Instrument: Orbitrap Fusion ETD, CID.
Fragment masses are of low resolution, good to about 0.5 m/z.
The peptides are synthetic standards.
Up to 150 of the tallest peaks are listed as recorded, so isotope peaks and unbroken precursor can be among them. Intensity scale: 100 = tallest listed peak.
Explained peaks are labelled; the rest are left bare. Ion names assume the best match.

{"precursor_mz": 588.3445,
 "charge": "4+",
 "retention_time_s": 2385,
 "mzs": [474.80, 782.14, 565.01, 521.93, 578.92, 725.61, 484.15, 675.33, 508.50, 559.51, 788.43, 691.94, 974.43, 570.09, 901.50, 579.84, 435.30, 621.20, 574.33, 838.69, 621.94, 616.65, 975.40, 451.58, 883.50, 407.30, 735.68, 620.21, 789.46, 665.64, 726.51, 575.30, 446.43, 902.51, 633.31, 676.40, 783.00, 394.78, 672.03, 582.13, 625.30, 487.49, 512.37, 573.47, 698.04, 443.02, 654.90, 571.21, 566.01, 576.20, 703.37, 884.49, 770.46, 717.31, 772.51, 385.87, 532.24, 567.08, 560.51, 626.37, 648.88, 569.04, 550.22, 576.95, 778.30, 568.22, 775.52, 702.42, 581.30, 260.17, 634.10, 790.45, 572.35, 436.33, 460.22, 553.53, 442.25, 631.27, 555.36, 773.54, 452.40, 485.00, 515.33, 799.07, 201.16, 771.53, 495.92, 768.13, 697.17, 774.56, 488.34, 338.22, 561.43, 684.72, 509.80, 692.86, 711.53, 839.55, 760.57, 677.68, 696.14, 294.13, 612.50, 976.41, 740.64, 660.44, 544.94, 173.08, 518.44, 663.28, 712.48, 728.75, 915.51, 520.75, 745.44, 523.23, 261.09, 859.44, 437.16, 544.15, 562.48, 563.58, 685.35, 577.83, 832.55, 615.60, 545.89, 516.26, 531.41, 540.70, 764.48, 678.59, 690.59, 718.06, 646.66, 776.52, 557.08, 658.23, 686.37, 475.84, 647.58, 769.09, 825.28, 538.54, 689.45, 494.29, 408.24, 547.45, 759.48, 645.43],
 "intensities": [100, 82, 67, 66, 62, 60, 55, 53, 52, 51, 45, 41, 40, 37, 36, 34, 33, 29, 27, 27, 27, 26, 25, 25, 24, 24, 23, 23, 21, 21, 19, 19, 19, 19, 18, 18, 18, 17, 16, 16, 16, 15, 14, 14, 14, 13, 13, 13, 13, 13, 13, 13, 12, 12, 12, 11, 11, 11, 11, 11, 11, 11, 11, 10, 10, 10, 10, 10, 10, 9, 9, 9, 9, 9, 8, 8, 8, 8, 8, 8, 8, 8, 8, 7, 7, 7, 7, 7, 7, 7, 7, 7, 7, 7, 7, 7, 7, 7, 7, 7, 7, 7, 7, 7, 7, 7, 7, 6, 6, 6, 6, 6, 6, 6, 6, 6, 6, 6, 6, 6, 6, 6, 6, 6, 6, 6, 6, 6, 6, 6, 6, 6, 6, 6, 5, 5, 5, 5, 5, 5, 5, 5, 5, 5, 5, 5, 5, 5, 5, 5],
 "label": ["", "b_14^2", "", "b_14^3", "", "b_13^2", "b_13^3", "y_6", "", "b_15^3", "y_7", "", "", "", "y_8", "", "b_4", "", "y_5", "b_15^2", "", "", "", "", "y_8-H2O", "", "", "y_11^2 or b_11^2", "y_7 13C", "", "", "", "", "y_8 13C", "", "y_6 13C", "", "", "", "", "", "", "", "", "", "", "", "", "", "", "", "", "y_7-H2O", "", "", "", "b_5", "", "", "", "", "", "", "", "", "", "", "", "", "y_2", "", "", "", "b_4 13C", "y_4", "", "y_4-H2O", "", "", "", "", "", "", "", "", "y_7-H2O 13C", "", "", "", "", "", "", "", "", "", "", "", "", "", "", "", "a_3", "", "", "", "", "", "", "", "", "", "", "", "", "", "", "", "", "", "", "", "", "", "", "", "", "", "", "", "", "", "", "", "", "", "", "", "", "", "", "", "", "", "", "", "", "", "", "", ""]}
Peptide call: (pyro)-QPLLPHKKGEQPLLLTNAELK - 99%
Theoretical neutral mass: 2349.3420 Da; Precursor error: +2.9 ppm; Explained intensity: 31%; Bond coverage: 8 of 20; Observed mass: 2349.349 Da